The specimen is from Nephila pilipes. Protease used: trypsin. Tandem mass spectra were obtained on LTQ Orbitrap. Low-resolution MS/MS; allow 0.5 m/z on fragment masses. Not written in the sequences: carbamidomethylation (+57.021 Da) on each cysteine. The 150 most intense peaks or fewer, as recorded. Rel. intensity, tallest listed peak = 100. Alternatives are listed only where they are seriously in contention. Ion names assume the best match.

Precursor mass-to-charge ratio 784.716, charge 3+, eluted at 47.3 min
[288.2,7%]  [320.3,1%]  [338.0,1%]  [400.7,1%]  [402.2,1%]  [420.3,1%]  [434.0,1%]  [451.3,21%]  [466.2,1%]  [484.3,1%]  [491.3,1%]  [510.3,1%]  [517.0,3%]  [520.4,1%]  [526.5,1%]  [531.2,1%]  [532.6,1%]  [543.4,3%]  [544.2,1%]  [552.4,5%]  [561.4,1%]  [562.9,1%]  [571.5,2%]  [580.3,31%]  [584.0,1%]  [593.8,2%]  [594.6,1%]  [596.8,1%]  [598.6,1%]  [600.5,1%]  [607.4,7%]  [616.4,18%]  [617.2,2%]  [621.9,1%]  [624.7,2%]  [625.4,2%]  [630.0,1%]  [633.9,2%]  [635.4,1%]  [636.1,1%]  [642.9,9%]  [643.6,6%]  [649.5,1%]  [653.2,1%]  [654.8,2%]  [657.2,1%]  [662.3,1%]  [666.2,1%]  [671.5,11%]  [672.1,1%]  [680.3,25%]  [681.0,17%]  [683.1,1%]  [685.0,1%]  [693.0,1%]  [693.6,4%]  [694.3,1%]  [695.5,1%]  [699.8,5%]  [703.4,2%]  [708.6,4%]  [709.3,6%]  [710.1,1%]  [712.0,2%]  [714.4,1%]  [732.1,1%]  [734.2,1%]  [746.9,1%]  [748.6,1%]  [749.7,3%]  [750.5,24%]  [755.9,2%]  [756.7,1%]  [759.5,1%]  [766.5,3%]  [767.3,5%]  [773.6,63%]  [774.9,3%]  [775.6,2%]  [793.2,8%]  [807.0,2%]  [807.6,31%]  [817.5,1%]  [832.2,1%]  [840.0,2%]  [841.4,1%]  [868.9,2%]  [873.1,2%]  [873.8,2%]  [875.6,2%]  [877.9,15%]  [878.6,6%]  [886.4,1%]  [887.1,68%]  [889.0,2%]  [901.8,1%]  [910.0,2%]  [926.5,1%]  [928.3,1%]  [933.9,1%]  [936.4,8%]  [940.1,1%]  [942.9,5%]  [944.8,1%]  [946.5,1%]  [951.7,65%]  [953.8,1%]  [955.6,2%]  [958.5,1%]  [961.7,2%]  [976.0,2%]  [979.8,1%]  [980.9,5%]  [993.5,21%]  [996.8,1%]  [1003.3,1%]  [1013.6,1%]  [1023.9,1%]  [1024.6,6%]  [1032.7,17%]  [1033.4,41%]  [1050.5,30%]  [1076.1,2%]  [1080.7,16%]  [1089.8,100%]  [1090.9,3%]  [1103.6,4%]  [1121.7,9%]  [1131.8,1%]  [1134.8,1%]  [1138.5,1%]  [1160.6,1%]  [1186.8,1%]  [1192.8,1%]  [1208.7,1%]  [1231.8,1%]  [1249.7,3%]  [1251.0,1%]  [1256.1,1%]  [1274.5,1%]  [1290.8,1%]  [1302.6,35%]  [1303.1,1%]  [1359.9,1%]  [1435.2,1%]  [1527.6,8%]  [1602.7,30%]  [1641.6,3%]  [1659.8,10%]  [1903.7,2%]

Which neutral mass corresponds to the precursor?
Computed: 2351.126 Da. Method: (m/z − 1.00728) × 3.

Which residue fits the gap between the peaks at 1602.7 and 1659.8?
The separation is 57.1, consistent with glycine (G) at residue mass 57.0.

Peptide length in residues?
Peptide length = 26 residues.

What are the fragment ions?
- 1089.8: b(25)++
- 887.1: b(22)++
- 951.7: b(23)++
- 773.6: b(19)++
- 1033.4: b(24)++
- 1302.6: b(16)+
- 807.6: y(7)+
- 580.3: y(4)+
- 1050.5: y(10)+
- 1602.7: b(20)+
- 680.3: b(17)++
- 750.5: y(6)+
- 993.5: y(9)+
- 451.3: y(3)+
- 616.4: b(15)++ or y(13)-H2O++
- 1080.7: b(25)-H2O++
- 877.9: b(22)-H2O++
- 671.5: b(17)-H2O++
- 1659.8: b(21)+
- 642.9: b(16)-H2O++
- 1121.7: y(11)+
- 1527.6: b(19)-H2O+
- 936.4: y(8)+
- 288.2: y(2)+
- 607.4: b(15)-H2O++
- 709.3: b(18)++
- 552.4: b(13)++
- 699.8: b(18)-H2O++
- 767.3: y(17)++
- 693.6: y(5)+
- 543.4: b(13)-H2O++
- 1249.7: y(13)+
- 625.4: y(13)++

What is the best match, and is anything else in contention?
{"RYGPGSGSGAAAAGAAGGEGGIEYIR": 0.99}

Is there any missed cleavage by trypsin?
1 (after R1).

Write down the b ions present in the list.
b13, b16, b17, b18, b19, b20, b21, b22, b23, b24 and b25.

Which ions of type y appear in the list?
y2, y3, y4, y5, y6, y7, y8, y9, y10, y11, y13 and y17.